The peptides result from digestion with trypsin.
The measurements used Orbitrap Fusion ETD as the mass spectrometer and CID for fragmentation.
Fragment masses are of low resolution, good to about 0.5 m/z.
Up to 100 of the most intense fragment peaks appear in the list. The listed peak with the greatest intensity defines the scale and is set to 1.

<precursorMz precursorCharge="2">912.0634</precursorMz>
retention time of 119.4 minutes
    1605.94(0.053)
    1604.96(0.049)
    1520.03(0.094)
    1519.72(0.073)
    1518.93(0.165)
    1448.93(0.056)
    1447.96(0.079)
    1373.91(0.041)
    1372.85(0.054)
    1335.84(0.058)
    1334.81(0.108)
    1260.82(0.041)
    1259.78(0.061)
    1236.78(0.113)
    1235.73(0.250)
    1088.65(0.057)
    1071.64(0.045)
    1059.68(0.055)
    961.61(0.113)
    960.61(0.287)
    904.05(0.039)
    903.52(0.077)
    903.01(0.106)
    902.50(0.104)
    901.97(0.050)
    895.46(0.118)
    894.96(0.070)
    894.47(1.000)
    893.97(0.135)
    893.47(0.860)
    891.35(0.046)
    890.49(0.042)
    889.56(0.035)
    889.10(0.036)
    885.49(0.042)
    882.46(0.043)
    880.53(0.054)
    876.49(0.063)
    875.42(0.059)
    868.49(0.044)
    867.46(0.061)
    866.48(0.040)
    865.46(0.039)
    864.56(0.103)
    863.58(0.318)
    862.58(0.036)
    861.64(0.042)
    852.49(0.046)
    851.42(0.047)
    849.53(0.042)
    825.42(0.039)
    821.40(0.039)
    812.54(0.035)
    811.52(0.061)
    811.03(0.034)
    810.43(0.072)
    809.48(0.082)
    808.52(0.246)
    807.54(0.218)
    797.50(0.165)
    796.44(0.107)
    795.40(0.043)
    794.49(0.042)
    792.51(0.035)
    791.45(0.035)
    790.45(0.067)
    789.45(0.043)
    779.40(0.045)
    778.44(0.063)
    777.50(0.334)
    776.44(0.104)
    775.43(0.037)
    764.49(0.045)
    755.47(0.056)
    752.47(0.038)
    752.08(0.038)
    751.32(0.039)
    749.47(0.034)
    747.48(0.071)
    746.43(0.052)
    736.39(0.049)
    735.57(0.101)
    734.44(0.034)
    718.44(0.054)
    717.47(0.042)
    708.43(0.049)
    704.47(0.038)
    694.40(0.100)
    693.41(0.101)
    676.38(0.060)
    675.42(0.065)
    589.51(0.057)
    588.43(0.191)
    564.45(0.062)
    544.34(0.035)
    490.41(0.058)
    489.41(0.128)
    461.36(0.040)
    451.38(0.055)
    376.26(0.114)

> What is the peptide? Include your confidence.
(itraq8)-ALVFQPVAELK(itraq8)
Match probability: 99%

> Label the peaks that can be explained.
- b1, 376.26
- y1, 451.38
- a2, 461.36
- b2, 489.41
- y2, 564.45
- b3, 588.43
- b3 isotope, 589.51
- y3-H2O, 675.42
- y3, 693.41
- b4-H2O, 717.47
- b4, 735.57
- b4 isotope, 736.39
- y4-NH3, 747.48
- y4, 764.49
- y5, 863.58
- y5 isotope, 864.56
- precursor-H2O++, 903.01
- y6 or b6, 960.61
- b7, 1059.68
- y7-NH3, 1071.64
- y7, 1088.65
- y8, 1235.73
- y8 isotope, 1236.78
- b9, 1259.78
- b9 isotope, 1260.82
- y9, 1334.81
- y9 isotope, 1335.84
- b10, 1372.85
- b10 isotope, 1373.91
- y10, 1447.96
- y10 isotope, 1448.93